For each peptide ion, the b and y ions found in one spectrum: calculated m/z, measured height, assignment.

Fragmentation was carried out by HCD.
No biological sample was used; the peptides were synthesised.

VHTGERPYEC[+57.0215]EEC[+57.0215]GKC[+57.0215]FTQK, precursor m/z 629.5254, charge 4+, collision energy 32
147.113	18	y1
237.135	88	b2
275.171	5	y2
338.182	9	b3
342.163	1	y5++
376.219	7	y3
406.210	3	y6++
434.721	3	y7++
514.736	14	y8++
523.287	5	y4
535.257	3	b9++
579.258	5	y9++
615.272	4	b10++
664.938	3	b16+++
679.793	7	b11++
683.318	18	y5
723.794	4	y11++
726.640	21	y17+++
744.315	5	b12++
747.643	3	b18+++
760.322	100	y18+++
788.315	1	y12++
790.330	3	b19+++
806.009	7	y19+++
811.413	4	y6
824.330	3	b13++
852.841	3	b14++
868.435	9	y7
869.847	1	y13++
918.373	4	y14++
1028.465	7	y8
1089.456	1	y17++
1157.508	3	y9

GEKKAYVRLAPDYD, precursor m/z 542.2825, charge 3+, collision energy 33
134.045	35	y1
187.071	2	b2
297.108	13	y2
315.166	2	b3
443.261	3	b4
466.769	2	b8++
509.188	2	y4
514.298	5	b5
523.311	3	b9++
558.830	33	b10++
607.356	2	b11++
664.870	100	b12++
677.362	2	b6
746.401	13	b13++
1116.652	2	b10
1328.732	1	b12

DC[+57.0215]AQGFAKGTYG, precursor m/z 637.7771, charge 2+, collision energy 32
239.103	45	y2
276.065	100	b2
340.150	2	y3
347.102	37	b3
397.172	1	y4
475.161	6	b4
525.267	49	y5
532.182	10	b5
596.304	36	y6
679.250	6	b6
743.372	20	y7
750.288	6	b7
800.394	65	y8
928.452	13	y9
935.404	7	b9
999.489	32	y10
1036.452	20	b10

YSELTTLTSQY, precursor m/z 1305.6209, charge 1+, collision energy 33
182.081	3	y1
251.103	29	b2
310.140	20	y2
380.145	100	b3
397.172	15	y3
493.229	56	b4
498.219	9	y4
594.277	29	b5
611.304	5	y5
695.325	18	b6
712.351	2	y6
808.409	8	b7
909.456	5	b8

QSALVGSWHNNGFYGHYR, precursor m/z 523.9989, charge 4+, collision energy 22
348.167	5	y5++
513.229	5	y12+++
532.236	100	y13+++
564.255	2	y9++
565.259	54	y14+++
602.953	10	y15+++
626.633	10	y16+++
632.784	5	y10++
655.643	5	y17+++
695.326	7	y5
797.850	10	y13++
847.385	5	y14++

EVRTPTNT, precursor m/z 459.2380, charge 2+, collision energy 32
120.066	79	y1
234.108	21	y2
385.219	31	b3
486.267	34	b4
684.367	100	b6
689.358	28	y6
798.410	66	b7

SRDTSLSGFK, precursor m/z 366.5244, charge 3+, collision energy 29
147.113	47	y1
219.621	3	y4++
244.140	3	b2
276.163	7	y5++
294.181	24	y2
351.203	32	y3
359.167	13	b3
438.235	100	y4
460.215	23	b4
547.247	71	b5
551.319	16	y5
660.331	10	b6

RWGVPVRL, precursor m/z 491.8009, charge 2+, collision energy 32
132.102	14	y1
288.203	4	y2
298.669	10	b5++
343.188	3	b2
400.209	5	b3
426.254	61	b7++
484.324	17	y4
499.278	100	b4
583.393	5	y5
640.414	33	y6
695.399	52	b6
826.493	65	y7
851.500	3	b7

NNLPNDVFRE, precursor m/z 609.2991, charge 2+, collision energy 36
229.093	50	b2
304.162	3	y2
342.177	12	b3
438.714	6	y7++
451.230	6	y3
550.298	16	y4
665.325	7	y5
779.368	13	y6
876.421	100	y7
989.505	10	y8

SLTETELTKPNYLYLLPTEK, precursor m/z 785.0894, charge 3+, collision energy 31
147.113	6	y1
201.123	40	b2
276.155	9	y2
302.171	14	b3
377.203	6	y3
431.214	3	b4
474.256	100	y4
532.261	2	b5
587.340	25	y5
661.304	2	b6
675.869	6	y11++
700.424	17	y6
739.916	10	y12++
774.388	2	b7
790.440	4	y13++
846.982	8	y14++
863.487	28	y7
875.436	2	b8
911.503	7	y15++
962.027	13	y16++
976.571	8	y8
1026.549	5	y17++
1077.073	8	y18++
1139.635	3	y9
1214.626	2	b11
1253.678	2	y10
1350.730	31	y11
1377.690	1	b12
1478.825	3	y12
1579.873	3	y13